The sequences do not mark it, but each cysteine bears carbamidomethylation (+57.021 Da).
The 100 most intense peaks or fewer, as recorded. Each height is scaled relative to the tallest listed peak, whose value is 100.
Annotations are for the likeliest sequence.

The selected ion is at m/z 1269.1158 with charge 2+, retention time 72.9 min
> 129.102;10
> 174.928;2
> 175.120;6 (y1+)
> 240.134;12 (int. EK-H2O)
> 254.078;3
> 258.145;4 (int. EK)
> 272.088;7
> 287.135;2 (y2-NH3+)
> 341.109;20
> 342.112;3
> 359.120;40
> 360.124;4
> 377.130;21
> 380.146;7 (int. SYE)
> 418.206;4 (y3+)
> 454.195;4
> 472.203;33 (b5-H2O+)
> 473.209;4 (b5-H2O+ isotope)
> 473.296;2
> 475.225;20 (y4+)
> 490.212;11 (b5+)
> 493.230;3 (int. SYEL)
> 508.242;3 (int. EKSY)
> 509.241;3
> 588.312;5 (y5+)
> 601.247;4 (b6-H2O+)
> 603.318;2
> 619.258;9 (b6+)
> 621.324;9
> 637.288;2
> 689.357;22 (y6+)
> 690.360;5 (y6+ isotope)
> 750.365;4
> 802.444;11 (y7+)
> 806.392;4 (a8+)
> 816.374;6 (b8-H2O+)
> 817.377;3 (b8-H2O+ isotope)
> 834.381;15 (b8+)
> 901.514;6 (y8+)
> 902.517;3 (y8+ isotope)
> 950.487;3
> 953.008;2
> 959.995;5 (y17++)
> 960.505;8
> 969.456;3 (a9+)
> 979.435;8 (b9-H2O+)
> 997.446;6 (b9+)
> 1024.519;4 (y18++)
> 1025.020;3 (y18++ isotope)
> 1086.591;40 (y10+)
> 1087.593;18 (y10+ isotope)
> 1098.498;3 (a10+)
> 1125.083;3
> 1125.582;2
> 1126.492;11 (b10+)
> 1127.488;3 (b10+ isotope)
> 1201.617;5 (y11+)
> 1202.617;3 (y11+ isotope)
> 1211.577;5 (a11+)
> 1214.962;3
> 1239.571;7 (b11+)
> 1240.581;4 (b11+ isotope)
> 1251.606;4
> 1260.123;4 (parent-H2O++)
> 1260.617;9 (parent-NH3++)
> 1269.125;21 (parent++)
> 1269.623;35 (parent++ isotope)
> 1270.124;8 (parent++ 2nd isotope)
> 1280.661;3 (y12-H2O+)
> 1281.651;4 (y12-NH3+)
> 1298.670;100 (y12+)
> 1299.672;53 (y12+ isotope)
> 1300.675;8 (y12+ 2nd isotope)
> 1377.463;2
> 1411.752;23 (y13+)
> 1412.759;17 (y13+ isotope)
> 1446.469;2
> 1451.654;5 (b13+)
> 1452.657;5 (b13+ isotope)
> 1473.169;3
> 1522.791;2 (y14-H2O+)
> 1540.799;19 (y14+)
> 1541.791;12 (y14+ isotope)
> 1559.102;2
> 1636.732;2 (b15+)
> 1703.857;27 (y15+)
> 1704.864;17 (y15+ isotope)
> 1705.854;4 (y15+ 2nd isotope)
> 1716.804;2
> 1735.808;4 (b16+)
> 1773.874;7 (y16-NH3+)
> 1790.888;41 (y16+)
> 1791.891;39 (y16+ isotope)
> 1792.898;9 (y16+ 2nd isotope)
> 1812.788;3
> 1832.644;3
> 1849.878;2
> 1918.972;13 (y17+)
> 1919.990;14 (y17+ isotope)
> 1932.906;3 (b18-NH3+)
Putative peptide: (ac)-SSSSVEKSYELPDGQVITIGNER
Confidence in the match: very strong
Mods: acetylation on the N-terminus
Formula: C107H173N29O42
From protein: Putative beta-actin-like protein 3 (POTEKP, Q9BYX7)
Neutral mass: 2536.217 Da

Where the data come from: Organism(s): Homo sapiens. Experimental condition: clinical group: histologically normal; time: fetal; material: gut; extract: basic reversed-phase peptide fractionation; method: basic reversed-phase fractionation, LTQ Orbitrap Elite; fraction: 06. Fragmentation was done with HCD.